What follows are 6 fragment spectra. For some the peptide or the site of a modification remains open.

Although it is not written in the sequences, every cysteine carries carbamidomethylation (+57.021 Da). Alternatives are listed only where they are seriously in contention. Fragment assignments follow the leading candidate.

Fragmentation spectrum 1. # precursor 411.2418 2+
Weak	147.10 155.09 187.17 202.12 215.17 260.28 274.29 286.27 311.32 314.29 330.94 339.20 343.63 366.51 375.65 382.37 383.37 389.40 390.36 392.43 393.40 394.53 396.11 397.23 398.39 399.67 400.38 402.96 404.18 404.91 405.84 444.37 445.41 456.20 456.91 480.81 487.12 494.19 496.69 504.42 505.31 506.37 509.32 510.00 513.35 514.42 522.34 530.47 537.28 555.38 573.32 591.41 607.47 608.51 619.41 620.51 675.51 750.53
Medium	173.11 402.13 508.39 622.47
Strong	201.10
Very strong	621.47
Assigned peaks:
  147.10 y1 +K
  508.39 y4 +TFL
  621.47 y5 +I
  750.53 y6 +E
  201.10 b2 +AE
  314.29 b3 +I
  675.51 b6 +TFL
  390.36 y3-NH3
  173.11 a2
  402.13 p-H2O^2+
  509.32 y4 isotope
  622.47 y5 isotope
Peptide call: AEITFLK
Confidence: tentative

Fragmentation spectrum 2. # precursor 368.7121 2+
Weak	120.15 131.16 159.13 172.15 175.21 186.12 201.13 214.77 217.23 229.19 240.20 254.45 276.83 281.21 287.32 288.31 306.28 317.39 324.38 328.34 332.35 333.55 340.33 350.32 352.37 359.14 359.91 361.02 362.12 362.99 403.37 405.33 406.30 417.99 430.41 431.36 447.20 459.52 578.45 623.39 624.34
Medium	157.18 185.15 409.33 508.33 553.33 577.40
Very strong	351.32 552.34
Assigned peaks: no ion series assigned
Peptide call: unidentified

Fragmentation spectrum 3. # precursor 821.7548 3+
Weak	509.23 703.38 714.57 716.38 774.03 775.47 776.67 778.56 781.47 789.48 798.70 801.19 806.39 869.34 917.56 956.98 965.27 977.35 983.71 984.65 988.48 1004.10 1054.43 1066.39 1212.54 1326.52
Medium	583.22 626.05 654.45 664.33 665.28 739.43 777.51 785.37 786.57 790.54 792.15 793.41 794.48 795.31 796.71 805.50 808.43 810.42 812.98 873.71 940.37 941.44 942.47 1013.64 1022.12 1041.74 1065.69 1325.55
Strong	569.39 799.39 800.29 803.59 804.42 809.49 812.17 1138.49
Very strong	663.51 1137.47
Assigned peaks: no ion series assigned
Peptide call: no reliable match

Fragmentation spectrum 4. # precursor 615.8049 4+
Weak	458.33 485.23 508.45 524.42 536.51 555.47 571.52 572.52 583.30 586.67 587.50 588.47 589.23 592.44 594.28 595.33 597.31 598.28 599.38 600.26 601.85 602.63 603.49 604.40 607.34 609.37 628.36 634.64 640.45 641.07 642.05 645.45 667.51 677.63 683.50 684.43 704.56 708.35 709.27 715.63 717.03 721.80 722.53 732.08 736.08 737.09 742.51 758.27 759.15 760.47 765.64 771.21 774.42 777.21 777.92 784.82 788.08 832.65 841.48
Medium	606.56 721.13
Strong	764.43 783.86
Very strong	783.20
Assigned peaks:
  721.13 y18^3+
  764.43 y19^3+ +E
  783.20 y20^3+ +G
  758.27 y19-H2O^3+
Peptide call: IGELENEKEELESEKEAVQEK
Confidence: leaning

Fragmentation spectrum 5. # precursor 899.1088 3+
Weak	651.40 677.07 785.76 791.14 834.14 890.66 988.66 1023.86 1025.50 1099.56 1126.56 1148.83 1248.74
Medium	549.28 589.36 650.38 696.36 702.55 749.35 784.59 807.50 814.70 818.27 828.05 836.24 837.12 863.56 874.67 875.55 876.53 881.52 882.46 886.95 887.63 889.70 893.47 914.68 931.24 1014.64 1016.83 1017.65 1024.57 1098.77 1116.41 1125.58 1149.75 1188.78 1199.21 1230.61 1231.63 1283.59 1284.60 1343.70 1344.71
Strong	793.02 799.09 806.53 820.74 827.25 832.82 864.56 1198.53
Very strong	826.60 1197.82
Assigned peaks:
  549.28 y4
  650.38 y5 +T
  749.35 y6 +V
  806.53 y7 +G
  893.47 y8 +S
  1024.57 y9 +M
  1125.58 y10 +T
  1283.59 y12 +SA
  1016.83 y19^2+
  1148.83 y21^2+ +TY
  836.24 b16^2+
  651.40 y5 isotope
  807.50 y7 isotope
  1025.50 y9 isotope
  1126.56 y10 isotope
  1284.60 y12 isotope
Peptide call: LSTPTYGDLNHLVSATMSGVTTCLR selected as M+1
Confidence: fairly confident
Backbone bonds with an ion: 10 of 24

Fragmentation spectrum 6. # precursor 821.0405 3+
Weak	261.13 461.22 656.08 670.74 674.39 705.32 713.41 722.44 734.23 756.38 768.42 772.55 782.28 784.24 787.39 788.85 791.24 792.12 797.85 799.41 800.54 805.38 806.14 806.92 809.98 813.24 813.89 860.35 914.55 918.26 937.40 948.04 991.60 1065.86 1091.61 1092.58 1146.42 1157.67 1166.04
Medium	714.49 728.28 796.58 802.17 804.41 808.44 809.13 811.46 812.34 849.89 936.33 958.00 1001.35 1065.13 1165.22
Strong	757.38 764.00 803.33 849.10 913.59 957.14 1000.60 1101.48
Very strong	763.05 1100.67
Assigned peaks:
  763.05 y6
  860.35 y7 +P
  670.74 y12^2+
  714.49 y13^2+ +S
  957.14 y18^2+
  1000.60 y19^2+ +S
  1065.13 y20^2+ +E
  1100.67 y21^2+ +A
  1165.22 y22^2+ +E
  936.33 b9
  1092.58 b21^2+
  918.26 b9-H2O
  849.10 b17^2+ or y16^2+
  913.59 y17^2+ or b18^2+
  937.40 b9 isotope
Peptide call: MEAESSEATPSPSPAKPQTEEEK selected as M+1
Confidence: fairly confident
Backbone bonds with an ion: 11 of 22

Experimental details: Material from Magallana gigas was analysed. Digestion enzyme: trypsin. Fragments were measured at unit resolution, so match them within 0.5 m/z.